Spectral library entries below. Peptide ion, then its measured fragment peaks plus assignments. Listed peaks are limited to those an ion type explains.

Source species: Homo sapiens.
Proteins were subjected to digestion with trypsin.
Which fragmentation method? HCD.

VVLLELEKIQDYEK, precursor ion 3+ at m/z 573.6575
129.102 18 y1-H2O+
130.086 7 y1-NH3+
136.075 7 imm(Y)
147.112 15 y1+
171.149 100 a2+
185.164 6 internal-VL-CO
199.143 57 b2+
199.180 28 internal-LL-CO
213.159 7 internal-VL
215.139 10 internal-LE-CO
227.174 21 internal-LL
243.133 16 internal-LE
258.144 6 y2-H2O+
276.154 6 y2+
312.227 11 b3+
356.217 18 internal-LLE
439.217 22 y3+
462.244 6 y7++
469.300 4 internal-LLEL
485.261 7 internal-LELE
526.767 4 y8++
554.246 9 y4+
583.307 16 y9++
638.822 17 y10-H2O++
647.828 35 y10++
665.274 4 y5-NH3+
682.298 15 y5+
704.370 46 y11++
760.911 86 y12++
795.385 19 y6+
810.445 13 y13++
810.947 15 y13++ 13C
923.480 21 y7+
1034.513 3 y8-H2O+
1052.523 19 y8+
1165.608 14 y9+
1276.642 3 y10-H2O+
1294.652 15 y10+
Certainty: confident, 99%